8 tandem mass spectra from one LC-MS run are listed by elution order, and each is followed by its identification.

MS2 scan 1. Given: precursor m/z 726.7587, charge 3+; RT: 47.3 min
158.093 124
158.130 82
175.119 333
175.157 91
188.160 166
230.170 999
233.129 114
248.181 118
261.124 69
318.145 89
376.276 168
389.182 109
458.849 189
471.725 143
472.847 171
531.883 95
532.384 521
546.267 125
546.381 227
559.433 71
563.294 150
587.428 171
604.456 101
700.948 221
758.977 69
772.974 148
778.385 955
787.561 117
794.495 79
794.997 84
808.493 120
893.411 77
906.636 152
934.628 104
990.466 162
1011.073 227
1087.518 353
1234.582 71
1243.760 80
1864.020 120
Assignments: 175.119: y1, 563.294: y5, 778.385: y8, 893.411: y9, 990.466: y10, 1087.518: y11, 1234.582: y12, 587.428: b1, 472.847: b2²⁺, 546.381: b3²⁺, 700.948: b6²⁺, 772.974: b8²⁺, 808.493: b9²⁺, 158.093: y1-NH3, 546.267: y5-NH3, 559.433: a1, 233.129: int. PY-CO, 261.124: int. PY, 318.145: int. PYG, 389.182: int. APYG, 230.170: whole tag
Candidate: (+229.16)-K(+229.16)K(+229.16)FPPDGSAPYGAR, probability 99%
Error: -1.0 ppm | Cleavages seen: 9 of 13

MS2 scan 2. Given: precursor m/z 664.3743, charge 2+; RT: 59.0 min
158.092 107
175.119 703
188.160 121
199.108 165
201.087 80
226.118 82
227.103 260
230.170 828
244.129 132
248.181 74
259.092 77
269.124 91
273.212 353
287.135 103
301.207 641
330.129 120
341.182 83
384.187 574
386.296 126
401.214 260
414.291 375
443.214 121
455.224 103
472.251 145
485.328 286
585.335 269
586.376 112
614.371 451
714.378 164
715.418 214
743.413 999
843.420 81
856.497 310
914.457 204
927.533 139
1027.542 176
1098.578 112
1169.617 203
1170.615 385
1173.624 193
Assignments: 175.119: y1, 401.214: y3, 472.251: y4, 585.335: y5, 714.378: y6, 843.420: y7, 914.457: y8, 1027.542: y9, 301.207: b1, 414.291: b2, 485.328: b3, 614.371: b4, 743.413: b5, 856.497: b6, 927.533: b7, 158.092: y1-NH3, 287.135: y2-NH3, 384.187: y3-NH3, 455.224: y4-NH3, 273.212: a1, 386.296: a2, 586.376: a4, 715.418: a5, 199.108: int. PE-CO, 201.087: int. AE, 227.103: int. PE, 259.092: int. EE, 330.129: int. AEE, 443.214: int. IAEE, 230.170: whole tag
Candidate: (+229.16)-AIAEELAPER, probability 99%
Error: -0.4 ppm | Cleavages seen: 8 of 9

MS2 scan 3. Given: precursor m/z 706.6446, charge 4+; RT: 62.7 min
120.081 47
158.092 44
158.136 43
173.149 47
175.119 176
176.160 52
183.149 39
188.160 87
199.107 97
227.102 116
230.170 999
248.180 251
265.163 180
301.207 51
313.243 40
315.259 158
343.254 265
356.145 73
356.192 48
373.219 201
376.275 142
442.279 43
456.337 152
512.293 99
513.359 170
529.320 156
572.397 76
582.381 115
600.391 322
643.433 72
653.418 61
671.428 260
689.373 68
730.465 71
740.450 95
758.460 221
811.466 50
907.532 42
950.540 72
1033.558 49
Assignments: 175.119: y1, 373.219: y3, 529.320: y4, 265.163: y4²⁺, 442.279: y9³⁺, 1033.558: y15²⁺, 689.373: y15³⁺, 343.254: b1, 456.337: b2, 513.359: b3, 600.391: b4, 671.428: b5, 758.460: b6, 158.092: y1-NH3, 356.192: y3-NH3, 512.293: y4-NH3, 950.540: y8-NH3, 582.381: b4-H2O, 653.418: b5-H2O, 740.450: b6-H2O, 315.259: a1, 572.397: a4, 643.433: a5, 730.465: a6, 199.107: int. PT, 227.102: int. PE, 356.145: int. PEE, 230.170: whole tag
Candidate: (+229.16)-ILGSASPEEEQEK(+229.16)PILDRPTR, probability 99%
Error: -1.8 ppm | Cleavages seen: 10 of 20

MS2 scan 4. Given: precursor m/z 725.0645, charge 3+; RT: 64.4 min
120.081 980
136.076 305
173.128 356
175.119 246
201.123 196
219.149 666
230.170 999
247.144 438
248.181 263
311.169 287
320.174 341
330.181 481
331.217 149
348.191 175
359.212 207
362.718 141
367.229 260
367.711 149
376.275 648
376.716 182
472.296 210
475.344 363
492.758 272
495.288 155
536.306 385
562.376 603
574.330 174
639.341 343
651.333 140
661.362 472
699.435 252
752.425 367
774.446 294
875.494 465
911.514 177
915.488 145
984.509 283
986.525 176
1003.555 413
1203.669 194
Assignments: 376.275: y1, 475.344: y2, 562.376: y3, 699.435: y4, 911.514: y6, 367.229: b1, 495.288: b2, 639.341: b4, 320.174: b4²⁺, 752.425: b5, 376.716: b5²⁺, 915.488: b6, 311.169: b4-H2O²⁺, 367.711: b5-H2O²⁺, 984.509: b7-H2O, 492.758: b7-H2O²⁺, 173.128: int. SL-CO, 201.123: int. SL, 330.181: int. SLF-H2O, 348.191: int. SLF, 120.081: imm(F), 136.076: imm(Y), 230.170: whole tag
Candidate: (+229.16)-HQGSLYSLFPDHSVK(+229.16), probability 99%
Error: -0.8 ppm | Cleavages seen: 10 of 14

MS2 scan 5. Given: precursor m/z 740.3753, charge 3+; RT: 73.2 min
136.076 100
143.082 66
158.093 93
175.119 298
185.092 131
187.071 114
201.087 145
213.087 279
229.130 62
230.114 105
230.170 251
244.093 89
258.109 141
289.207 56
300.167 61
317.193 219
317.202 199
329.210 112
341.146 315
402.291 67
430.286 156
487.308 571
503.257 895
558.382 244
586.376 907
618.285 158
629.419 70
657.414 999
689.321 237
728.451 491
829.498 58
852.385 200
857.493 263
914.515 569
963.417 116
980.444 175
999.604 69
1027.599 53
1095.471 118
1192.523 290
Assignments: 175.119: y1, 317.193: y3, 503.257: y5, 618.285: y6, 689.321: y7, 852.385: y8, 980.444: y9, 1095.471: y10, 1192.523: y11, 317.202: b1, 430.286: b2, 487.308: b3, 586.376: b4, 657.414: b5, 728.451: b6, 857.493: b7, 914.515: b8, 1027.599: b9, 158.093: y1-NH3, 229.130: y2-NH3, 300.167: y3-NH3, 963.417: y9-NH3, 289.207: a1, 402.291: a2, 558.382: a4, 629.419: a5, 829.498: a7, 999.604: a9, 143.082: int. AA, 185.092: int. PD-CO, 187.071: int. EG, 201.087: int. AE, 213.087: int. PD, 244.093: int. DQ, 258.109: int. AEG, 341.146: int. PDQ, 136.076: imm(Y), 230.170: whole tag
Candidate: (+229.16)-SLGVAAEGLPDQYADGEAAR, probability 99%
Error: -1.3 ppm | Cleavages seen: 17 of 19

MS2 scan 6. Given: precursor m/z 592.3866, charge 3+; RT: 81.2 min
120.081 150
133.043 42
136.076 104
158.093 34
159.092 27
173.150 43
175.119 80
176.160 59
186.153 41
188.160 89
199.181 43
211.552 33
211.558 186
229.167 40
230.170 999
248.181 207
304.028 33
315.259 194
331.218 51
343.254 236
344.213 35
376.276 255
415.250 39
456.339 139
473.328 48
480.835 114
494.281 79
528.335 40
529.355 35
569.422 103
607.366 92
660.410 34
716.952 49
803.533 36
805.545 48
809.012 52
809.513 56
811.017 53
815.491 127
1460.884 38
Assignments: 376.276: y1, 480.835: y4²⁺, 660.410: y7²⁺, 716.952: y8²⁺, 343.254: b1, 456.339: b2, 569.422: b3, 815.491: b5, 315.259: a1, 230.170: whole tag
Candidate: (+229.16)-ILLMDLNK(+229.16)K(+229.16), probability 99%
Error: +1.2 ppm | Cleavages seen: 5 of 8

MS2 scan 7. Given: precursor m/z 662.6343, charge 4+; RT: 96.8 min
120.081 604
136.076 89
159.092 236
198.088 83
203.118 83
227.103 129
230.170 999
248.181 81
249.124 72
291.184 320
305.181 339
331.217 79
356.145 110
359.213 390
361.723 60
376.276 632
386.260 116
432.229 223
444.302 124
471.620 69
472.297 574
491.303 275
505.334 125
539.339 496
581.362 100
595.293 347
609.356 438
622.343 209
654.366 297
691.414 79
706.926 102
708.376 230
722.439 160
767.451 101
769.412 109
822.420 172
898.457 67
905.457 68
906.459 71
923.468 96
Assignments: 376.276: y1, 539.339: y2, 654.366: y3, 767.451: y4, 359.213: b1, 472.297: b2, 609.356: b3, 305.181: b3²⁺, 722.439: b4, 361.723: b4²⁺, 706.926: b7²⁺, 471.620: b7³⁺, 331.217: a1, 444.302: a2, 581.362: a3, 227.103: int. PE, 356.145: int. PEE, 505.334: int. FK(+229.16), 691.414: int. WFK(+229.16), 120.081: imm(F), 136.076: imm(Y), 159.092: imm(W), 230.170: whole tag
Candidate: (+229.16)-EIHLWFK(+229.16)PEELIDYK(+229.16), probability 99%
Error: +1.9 ppm | Cleavages seen: 9 of 14

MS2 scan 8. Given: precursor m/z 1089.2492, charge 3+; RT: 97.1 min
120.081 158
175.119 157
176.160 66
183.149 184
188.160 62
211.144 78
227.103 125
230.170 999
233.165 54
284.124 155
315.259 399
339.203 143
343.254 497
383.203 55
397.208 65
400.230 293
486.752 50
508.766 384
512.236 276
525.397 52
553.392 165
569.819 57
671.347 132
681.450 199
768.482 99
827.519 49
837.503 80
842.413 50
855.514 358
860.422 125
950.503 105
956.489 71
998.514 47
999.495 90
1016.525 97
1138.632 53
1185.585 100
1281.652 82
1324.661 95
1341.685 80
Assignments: 175.119: y1, 400.230: y4, 1016.525: y10, 508.766: y10²⁺, 1341.685: y13, 671.347: y13²⁺, 950.503: y19²⁺, 343.254: b1, 553.392: b3, 681.450: b4, 768.482: b5, 855.514: b6, 1138.632: b9, 383.203: y4-NH3, 998.514: y10-H2O, 999.495: y10-NH3, 1324.661: y13-NH3, 837.503: b6-H2O, 315.259: a1, 525.397: a3, 827.519: a6, 183.149: int. PL-CO, 211.144: int. PL, 227.103: int. PE, 284.124: int. PEG, 339.203: int. PLQ, 397.208: int. PEGL, 512.236: int. PEGLD, 120.081: imm(F), 230.170: whole tag
Candidate: (+229.16)-LPLQSSPEGLDAAFIGVPLDTGTSNRPGAR, probability 90%
Error: -1.5 ppm | Cleavages seen: 11 of 29

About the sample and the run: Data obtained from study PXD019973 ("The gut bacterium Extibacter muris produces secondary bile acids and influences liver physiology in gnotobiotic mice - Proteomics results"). The sample was prepared from Mus musculus. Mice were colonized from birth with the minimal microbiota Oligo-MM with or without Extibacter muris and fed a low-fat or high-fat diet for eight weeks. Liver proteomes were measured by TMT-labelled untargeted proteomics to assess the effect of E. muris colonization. Sample details: material: liver. The digest was prepared with trypsin. Recorded on Q Exactive HF.